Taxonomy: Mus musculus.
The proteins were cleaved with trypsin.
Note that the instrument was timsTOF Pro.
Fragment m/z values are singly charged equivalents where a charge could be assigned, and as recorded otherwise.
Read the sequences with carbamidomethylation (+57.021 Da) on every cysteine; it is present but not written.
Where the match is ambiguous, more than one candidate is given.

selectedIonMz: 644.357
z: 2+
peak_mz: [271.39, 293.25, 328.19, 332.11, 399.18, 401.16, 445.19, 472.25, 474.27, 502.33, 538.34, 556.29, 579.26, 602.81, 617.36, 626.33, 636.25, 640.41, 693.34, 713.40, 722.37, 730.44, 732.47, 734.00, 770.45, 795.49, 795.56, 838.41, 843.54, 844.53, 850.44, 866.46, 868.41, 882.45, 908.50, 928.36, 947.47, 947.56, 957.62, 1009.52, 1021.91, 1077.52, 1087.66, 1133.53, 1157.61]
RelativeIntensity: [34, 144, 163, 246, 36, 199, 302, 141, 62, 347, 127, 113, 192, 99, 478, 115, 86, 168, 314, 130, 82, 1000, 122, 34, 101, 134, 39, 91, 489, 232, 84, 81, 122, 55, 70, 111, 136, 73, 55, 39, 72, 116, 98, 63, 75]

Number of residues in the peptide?
It contains 11 residues.

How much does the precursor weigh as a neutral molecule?
Subtract 1.00728 from the m/z and multiply the result by 2: 1286.699 Da.

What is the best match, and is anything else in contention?
SDEILIDILTR - 0.99

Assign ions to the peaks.
332.11 b3, 445.19 b4, 502.33 y4, 617.36 y5, 730.44 y6

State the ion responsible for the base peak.
The identity of the m/z 730.44 peak is y6: the last 6 residues (IDILTR), charge 1+.